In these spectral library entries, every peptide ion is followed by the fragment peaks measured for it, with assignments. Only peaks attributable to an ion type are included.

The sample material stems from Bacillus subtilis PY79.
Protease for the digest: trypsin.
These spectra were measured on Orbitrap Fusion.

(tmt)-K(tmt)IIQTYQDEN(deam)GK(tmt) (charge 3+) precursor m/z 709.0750
101.0712:3% [imm. Q],
136.0761:13% [imm. Y],
230.1708:57% [cleaved tag],
350.7608:32% [b2^2],
376.2769:13% [y1],
407.3031:32% [b3^2],
433.2985:100% [y2],
531.2985:4% [y3-NH3],
548.3257:31% [y3],
559.4350:23% [a1],
587.4299:57% [b1],
659.3575:7% [y4-H2O],
672.5172:50% [a2],
677.3692:21% [y4],
700.5142:17% [b2],
785.6044:32% [a3],
792.3954:18% [y5],
813.5984:14% [b3],
902.4424:3% [y6-H2O],
903.4289:9% [y6-NH3],
913.6607:31% [a4],
920.4543:7% [y6],
941.6560:86% [b4],
1014.7073:31% [a5],
1024.6951:23% [b5-H2O],
1042.7021:42% [b5],
1083.5166:5% [y7],
1177.7711:24% [a6],
1184.5641:4% [y8],
1187.7593:4% [b6-H2O],
1205.7711:12% [b6],
1333.8280:5% [b7],
1431.8292:4% [b8-NH3],
1448.8481:17% [b8]
Match probability: 0.99

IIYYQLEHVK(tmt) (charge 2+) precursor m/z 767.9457
101.0712:7% [imm. Q],
110.0716:15% [imm. H],
136.0760:60% [imm. Y],
199.1810:63% [a2],
209.1403:6% [internal-HV-CO],
214.1557:5% [internal-QL-CO],
227.1760:58% [b2],
230.1708:36% [cleaved tag],
237.1353:6% [internal-HV],
242.1506:6% [internal-QL],
249.0989:6% [internal-EH-H2O],
249.1606:8% [internal-IY-CO],
267.1096:7% [internal-EH],
277.1555:10% [internal-IY],
292.1301:27% [internal-YQ],
299.1399:35% [internal-YY-CO],
327.1349:16% [internal-YY],
353.1831:3% [internal-QLE-H2O],
366.1784:4% [internal-EHV],
371.1937:3% [internal-QLE],
376.2768:100% [y1],
380.1941:10% [internal-LEH],
390.2400:19% [b3],
405.2145:8% [internal-YQL],
440.2196:4% [internal-IYY],
455.1941:18% [internal-YYQ],
475.3456:82% [y2],
482.7938:4% [y6-H2O^2],
483.2863:6% [y6-NH3^2],
568.2781:7% [internal-IYYQ],
573.3322:3% [y7^2],
612.4048:74% [y3],
681.3627:3% [b5],
723.4375:14% [y4-H2O],
741.4475:40% [y4],
854.5318:35% [y5],
964.5795:5% [y6-H2O],
965.5643:14% [y6-NH3],
982.5896:9% [y6],
1145.6530:12% [y7],
1308.7157:7% [y8]
Match probability: 0.99

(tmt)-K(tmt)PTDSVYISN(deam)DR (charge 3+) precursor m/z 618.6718
136.0756:16% [imm. Y],
158.0925:5% [y1-NH3],
175.1192:42% [y1],
230.1705:52% [cleaved tag],
273.1200:8% [y2-NH3],
290.1465:94% [y2],
318.0938:3% [internal-SN(deam)D],
387.1638:4% [y3-H2O],
388.1479:3% [y3-NH3],
405.1737:8% [y3],
475.1798:4% [y4-NH3],
485.2935:5% [b5-H2O^2],
492.2057:6% [y4],
534.8286:4% [b6-H2O^2],
559.4348:43% [a1],
587.4304:31% [b1],
605.2913:5% [y5],
768.3556:12% [y6],
900.5549:100% [b4],
954.4558:23% [y8],
959.5945:9% [a5],
987.5897:69% [b5],
1058.6591:53% [a6],
1086.6558:61% [b6],
1221.7275:16% [a7],
1249.7186:51% [b7],
1267.5853:32% [y11],
1362.8086:6% [b8],
1564.8650:12% [b10]
Match probability: 0.99